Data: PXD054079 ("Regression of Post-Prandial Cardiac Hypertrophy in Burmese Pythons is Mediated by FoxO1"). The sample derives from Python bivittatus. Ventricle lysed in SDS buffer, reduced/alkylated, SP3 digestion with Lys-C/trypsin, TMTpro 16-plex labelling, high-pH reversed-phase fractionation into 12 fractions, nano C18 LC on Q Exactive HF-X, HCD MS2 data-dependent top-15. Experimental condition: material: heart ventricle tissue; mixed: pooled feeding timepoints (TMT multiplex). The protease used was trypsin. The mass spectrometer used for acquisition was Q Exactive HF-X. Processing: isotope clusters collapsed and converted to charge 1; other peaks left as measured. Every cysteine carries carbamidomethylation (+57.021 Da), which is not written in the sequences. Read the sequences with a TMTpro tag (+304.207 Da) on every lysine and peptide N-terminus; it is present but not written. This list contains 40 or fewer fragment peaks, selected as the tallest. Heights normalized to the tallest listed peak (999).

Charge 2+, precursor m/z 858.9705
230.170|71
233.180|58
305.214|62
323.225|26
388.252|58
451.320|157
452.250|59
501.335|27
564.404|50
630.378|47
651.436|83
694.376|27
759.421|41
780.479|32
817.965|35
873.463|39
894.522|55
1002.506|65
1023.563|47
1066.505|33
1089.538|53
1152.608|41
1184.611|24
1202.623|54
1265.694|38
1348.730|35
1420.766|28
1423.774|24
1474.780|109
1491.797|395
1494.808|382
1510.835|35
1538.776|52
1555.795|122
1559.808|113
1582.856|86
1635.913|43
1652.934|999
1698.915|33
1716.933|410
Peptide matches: {"M(+15.99)LEENESLK": "90%"}
Mods: oxidation on M1; Monoisotopic mass: 1715.9261 Da; Cleavages seen: 8 of 8; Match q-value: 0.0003; Neutral mass: 1715.926 Da; Residues the ladder does not order: none
Assignments: whole tag at 305.214; y1 at 451.320; b1 at 452.250; b2-CH4SO at 501.335; y2 at 564.404; b3-CH4SO at 630.378; y3 at 651.436; b3 at 694.376; b4-CH4SO at 759.421; y4 at 780.479; b5-CH4SO at 873.463; y5 at 894.522; b6-CH4SO at 1002.506; y6 at 1023.563; b6 at 1066.505; b7-CH4SO at 1089.538; y7 at 1152.608; b8-CH4SO at 1202.623; y8 at 1265.694; precursor at 1716.933